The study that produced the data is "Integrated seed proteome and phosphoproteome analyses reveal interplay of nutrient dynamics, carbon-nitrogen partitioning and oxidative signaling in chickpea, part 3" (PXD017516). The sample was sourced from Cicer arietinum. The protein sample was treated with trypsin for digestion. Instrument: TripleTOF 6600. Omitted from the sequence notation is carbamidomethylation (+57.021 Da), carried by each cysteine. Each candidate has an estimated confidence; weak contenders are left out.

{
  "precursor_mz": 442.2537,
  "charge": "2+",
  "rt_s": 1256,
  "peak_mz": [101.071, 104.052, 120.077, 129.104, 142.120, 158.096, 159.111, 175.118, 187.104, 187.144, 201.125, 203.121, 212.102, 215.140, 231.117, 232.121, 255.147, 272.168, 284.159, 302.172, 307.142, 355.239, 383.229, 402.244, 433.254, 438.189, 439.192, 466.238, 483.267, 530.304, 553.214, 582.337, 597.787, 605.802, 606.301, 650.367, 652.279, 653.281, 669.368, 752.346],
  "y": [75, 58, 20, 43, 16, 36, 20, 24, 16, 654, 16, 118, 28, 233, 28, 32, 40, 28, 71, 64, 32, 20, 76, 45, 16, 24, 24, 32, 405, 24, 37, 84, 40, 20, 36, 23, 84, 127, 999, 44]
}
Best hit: TISVPNPR (confidence 99%)
Modified residues: none; Theoretical neutral mass: 882.4923 Da; Matched intensity: 73%; Backbone bonds with an ion: 5 of 7; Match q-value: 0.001; From protein: UDP-sulfoquinovose synthase, chloroplastic (LOC101514545, A0A1S2XRL4); Protein positions: 403-410; Observed mass: 882.493 Da; Order not shown by the fragments: T1-I2, P5-N6
Fragment matches: 175.12: y1, 187.14: a2, 201.13: IS internal, 212.10: PN internal, 215.14: b2, 255.15: y2-NH3, 272.17: y2, 284.16: b3-H2O, 302.17: b3, 383.23: b4-H2O, 433.25: prec-H2O++, 466.24: y4-NH3, 483.27: y4, 582.34: y5, 669.37: y6